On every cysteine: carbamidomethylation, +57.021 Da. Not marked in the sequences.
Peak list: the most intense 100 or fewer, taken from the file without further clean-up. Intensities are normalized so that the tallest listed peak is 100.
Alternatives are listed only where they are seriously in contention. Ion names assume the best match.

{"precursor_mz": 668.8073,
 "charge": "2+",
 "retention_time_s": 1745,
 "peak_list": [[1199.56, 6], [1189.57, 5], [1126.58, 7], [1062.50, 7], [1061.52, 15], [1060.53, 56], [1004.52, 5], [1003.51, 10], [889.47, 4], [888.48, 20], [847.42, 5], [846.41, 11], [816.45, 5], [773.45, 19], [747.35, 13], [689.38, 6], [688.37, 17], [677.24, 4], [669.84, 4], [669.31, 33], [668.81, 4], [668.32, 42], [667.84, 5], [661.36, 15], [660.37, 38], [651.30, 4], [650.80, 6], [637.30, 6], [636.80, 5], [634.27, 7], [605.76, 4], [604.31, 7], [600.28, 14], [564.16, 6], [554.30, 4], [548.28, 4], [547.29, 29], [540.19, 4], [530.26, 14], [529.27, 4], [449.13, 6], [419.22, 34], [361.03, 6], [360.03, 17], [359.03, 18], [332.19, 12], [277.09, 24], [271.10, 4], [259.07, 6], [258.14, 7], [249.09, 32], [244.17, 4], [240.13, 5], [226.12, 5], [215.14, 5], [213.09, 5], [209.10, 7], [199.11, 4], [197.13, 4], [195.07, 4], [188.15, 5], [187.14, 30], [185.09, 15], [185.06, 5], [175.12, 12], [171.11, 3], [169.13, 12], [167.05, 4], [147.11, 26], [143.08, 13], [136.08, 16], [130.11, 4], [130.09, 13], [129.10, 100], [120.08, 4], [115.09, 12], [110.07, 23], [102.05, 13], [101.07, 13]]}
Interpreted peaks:
147.11 → y1
332.19 → y3
419.22 → y4
547.29 → y5
660.37 → y6
773.45 → y7
888.48 → y8
1003.51 → y9
1060.53 → y10
1189.57 → y11
277.09 → b2
449.13 → b4
564.16 → b5
677.24 → b6
129.10 → y1-H2O
130.09 → y1-NH3
258.14 → y2-NH3
529.27 → y5-H2O
530.26 → y5-NH3
213.09 → b2-CH4SO
259.07 → b2-H2O
249.09 → a2
101.07 → Q immonium
102.05 → E immonium
130.11 → y1-H2O iso1
1004.52 → y9 iso1
1061.52 → y10 iso1
Proposed peptide: M[Oxidation]EGDDIIQSGQK
Reliability: 99%
Modified residues: oxidation on M1
Error: +1.8 ppm
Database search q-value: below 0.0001
Observed mass: 1335.600 Da
Order not fixed by the main ion series: G10-Q11

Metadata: Species sampled: Nasonia vitripennis. Protease used: trypsin. MS/MS acquired on Q Exactive HF.